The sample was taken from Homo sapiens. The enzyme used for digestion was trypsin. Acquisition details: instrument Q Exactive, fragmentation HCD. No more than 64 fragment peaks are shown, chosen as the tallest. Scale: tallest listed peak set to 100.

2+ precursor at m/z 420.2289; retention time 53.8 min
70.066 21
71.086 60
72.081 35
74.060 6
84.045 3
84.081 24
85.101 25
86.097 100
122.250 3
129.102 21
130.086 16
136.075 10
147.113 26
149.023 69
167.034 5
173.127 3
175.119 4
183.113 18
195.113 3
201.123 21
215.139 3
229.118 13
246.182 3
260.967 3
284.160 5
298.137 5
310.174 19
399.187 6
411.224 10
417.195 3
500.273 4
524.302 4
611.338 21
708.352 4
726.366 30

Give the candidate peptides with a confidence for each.
LDSLTYK
Confidence in the match: 0.99
Competing matches: nothing close

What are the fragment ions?
Imm-T 74.06, Imm-K-NH3 84.08, Imm-L/I 86.10, y1-H2O 129.10, y1-NH3 130.09, Imm-Y 136.08, y1 147.11, a2 201.12, int. LT 215.14, b2 229.12, b3-H2O 298.14, y2 310.17, y3 411.22, int. DSLT 417.20, y4 524.30, y5 611.34, y6-H2O 708.35, y6 726.37

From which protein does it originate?
Chloride channel CLIC-like protein 1 (CLCC1, Q96S66), residues 71 to 77.